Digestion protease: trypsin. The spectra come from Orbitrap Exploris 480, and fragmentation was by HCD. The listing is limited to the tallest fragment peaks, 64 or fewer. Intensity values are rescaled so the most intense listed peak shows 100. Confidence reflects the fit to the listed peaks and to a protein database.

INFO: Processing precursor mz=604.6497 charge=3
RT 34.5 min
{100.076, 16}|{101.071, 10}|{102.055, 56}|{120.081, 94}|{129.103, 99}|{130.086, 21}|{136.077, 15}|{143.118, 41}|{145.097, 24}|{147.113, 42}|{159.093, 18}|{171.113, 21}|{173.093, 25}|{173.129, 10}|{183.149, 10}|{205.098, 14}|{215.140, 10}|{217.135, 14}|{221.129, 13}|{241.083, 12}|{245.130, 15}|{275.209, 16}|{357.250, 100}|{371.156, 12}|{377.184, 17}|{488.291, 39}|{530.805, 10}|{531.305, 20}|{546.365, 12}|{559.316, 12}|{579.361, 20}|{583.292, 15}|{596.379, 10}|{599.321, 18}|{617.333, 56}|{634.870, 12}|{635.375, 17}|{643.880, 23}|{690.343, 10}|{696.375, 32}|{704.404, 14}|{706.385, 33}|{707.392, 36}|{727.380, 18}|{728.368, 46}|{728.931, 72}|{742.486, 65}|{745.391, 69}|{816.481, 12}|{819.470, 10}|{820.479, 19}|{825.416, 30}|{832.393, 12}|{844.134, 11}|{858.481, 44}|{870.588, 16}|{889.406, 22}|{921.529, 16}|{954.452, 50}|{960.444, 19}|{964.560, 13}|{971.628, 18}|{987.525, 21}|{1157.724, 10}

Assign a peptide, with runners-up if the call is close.
YKGFSLEELQEMPIK
Estimated confidence: firm

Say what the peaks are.
101.071,immonium Q
102.055,immonium E
120.081,immonium F
129.103,y1-H2O
130.086,y1-NH3
136.077,immonium Y
147.113,y1
205.098,internal-GF
357.250,y3
488.291,y4
583.292,b5
599.321,y5-H2O
617.333,y5
696.375,b6
727.380,y6-H2O
728.368,y6-NH3
745.391,y6
825.416,b7
858.481,y7
954.452,b8
987.525,y8
Another precursor seems to contribute: ATFGIGPGDKATFDALGIEWTKPVGTIKK, charge 5, m/z 604.53; its peaks: b2 173.093, y2 275.209, b4 377.184, y5 546.365, y7 742.486, y9 971.628